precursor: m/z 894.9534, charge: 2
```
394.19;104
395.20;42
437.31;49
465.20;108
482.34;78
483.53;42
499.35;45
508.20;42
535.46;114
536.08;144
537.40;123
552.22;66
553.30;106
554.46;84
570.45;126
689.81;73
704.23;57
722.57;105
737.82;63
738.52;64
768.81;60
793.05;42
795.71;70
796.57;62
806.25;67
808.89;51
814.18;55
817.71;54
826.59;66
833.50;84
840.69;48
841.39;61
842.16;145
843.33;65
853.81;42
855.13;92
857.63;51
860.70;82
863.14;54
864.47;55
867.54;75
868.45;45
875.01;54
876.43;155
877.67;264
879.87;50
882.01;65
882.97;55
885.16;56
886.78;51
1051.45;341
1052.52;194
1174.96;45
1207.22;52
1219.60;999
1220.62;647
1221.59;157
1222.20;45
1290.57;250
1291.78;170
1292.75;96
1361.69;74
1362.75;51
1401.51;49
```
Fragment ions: y9 at 867.54, y11 at 1051.45, y13 at 1219.60, y14 at 1290.57, y15 at 1361.69, b6 at 499.35, b7 at 570.45, b6-NH3 at 482.34, b7-H2O at 552.22, b7-NH3 at 553.30, y9 isotope at 868.45, y11 isotope at 1052.52, y13 isotope at 1220.62, y15 isotope at 1362.75
Putative IDs:
- AAGNNAAPAPSAAASSVAYK, probability 90%
PTMs: none
Molecular formula: C76H121N23O27
Intensity explained: 44%
Cleavages seen: 5 of 19
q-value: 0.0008
Order not shown by the fragments: A1-N5, P8-A9, P10-S11, A12-K20

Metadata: Organism(s): Serendipita vermifera MAFF 305830. Recorded for this sample: method: 2D LC-MS/MS, LTQ Orbitrap. Enzyme: trypsin. Fragment masses are of low resolution, good to about 0.5 m/z.